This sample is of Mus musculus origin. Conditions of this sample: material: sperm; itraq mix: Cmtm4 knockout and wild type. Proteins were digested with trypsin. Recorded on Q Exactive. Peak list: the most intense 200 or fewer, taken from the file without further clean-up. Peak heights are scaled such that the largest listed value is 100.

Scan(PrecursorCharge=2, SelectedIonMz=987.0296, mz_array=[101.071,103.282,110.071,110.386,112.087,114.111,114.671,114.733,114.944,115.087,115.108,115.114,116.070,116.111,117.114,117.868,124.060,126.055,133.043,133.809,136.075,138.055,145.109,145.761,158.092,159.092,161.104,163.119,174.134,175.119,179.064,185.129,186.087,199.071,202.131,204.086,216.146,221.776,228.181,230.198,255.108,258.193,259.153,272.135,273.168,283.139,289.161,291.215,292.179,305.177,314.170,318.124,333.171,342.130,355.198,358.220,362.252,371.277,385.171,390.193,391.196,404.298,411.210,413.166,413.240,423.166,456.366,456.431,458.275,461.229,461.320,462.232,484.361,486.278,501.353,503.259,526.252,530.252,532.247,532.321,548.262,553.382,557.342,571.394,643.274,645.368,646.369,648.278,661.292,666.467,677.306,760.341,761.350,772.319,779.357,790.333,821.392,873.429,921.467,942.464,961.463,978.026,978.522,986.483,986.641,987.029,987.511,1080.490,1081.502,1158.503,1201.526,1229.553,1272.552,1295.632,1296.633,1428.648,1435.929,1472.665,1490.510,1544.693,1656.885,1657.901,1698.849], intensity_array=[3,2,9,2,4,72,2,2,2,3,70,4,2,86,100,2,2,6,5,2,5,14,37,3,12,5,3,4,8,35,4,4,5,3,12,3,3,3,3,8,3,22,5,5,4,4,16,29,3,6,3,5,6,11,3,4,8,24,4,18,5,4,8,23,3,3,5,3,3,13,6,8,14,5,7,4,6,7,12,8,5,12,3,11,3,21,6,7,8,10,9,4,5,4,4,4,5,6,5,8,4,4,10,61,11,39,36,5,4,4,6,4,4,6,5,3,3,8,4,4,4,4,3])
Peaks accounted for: 112.087: R-NH3 immonium, 114.111: reporter ion, 115.108: reporter ion, 115.114: reporter ion, 116.111: reporter ion, 117.114: reporter ion, 145.109: tag ion, 158.092: y1-NH3, 175.119: y1, 230.198: a1, 258.193: b1, 272.135: y2-NH3, 289.161: y2, 371.277: b2, 456.366: a3, 484.361: b3, 532.247: y5, 553.382: b4-H2O, 571.394: b4, 643.274: y6-H2O, 661.292: y6, 666.467: b5-H2O, 772.319: y7-H2O, 790.333: y7, 978.026: precursor-H2O^2+, 978.522: precursor-NH3^2+, 987.029: precursor^2+, 1201.526: y11-NH3, 1272.552: y12-NH3, 1472.665: y14-NH3, 1698.849: y16-NH3
Best candidate: [iTRAQ4plex]-ILISLATGNREEGGENR 0.99
Elemental formula: C79[13C]3H141N26[15N]O29
Theoretical neutral mass: 1972.0460 Da
Share of listed intensity explained: 52%
Backbone bonds with an ion: 9 of 16
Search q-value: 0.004